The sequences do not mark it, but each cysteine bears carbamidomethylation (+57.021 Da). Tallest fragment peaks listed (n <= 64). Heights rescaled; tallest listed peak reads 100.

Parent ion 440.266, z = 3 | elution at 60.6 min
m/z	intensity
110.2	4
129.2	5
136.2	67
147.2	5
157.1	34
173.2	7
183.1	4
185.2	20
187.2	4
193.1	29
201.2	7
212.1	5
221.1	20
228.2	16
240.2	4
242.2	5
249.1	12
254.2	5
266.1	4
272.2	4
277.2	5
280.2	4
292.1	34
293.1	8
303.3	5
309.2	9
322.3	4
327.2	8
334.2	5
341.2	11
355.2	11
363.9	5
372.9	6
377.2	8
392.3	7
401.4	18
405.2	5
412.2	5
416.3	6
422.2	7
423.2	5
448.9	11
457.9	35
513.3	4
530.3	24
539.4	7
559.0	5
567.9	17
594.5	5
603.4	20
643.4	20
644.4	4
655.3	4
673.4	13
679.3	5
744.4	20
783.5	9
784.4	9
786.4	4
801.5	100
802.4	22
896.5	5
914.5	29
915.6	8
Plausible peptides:
  IAGYLGTLNLRK | 99%
PTMs: none
Molecular formula: C60H103N17O16
Intensity explained: 65%
Cleavages seen: 11 of 11
Observed mass: 1317.776 Da
Peak assignments:
136.2,imm(Y)
147.2,y1
157.1,a2
185.2,b2
242.2,b3
249.1,y6+++
303.3,y2
322.3,y5++
377.2,a4
401.4,y7++
405.2,b4
416.3,y3
448.9,y8-H2O++
457.9,y8++
513.3,y4-NH3
530.3,y4
539.4,y9++
567.9,y10++
603.4,y11++
643.4,y5
644.4,y5 13C
744.4,y6
783.5,y7-H2O
784.4,y7-NH3
801.5,y7
802.4,y7 13C
896.5,y8-H2O
914.5,y8
915.6,y8 13C

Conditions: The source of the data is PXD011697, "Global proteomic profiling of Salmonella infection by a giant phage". This sample is of Salmonella phage SPN3US origin. Recorded for this sample: material: cells; medium: M9CA medium with glucose. Proteolytic enzyme: trypsin. Acquisition instrument: Orbitrap Fusion Lumos. Fragment tolerance: 0.5 m/z.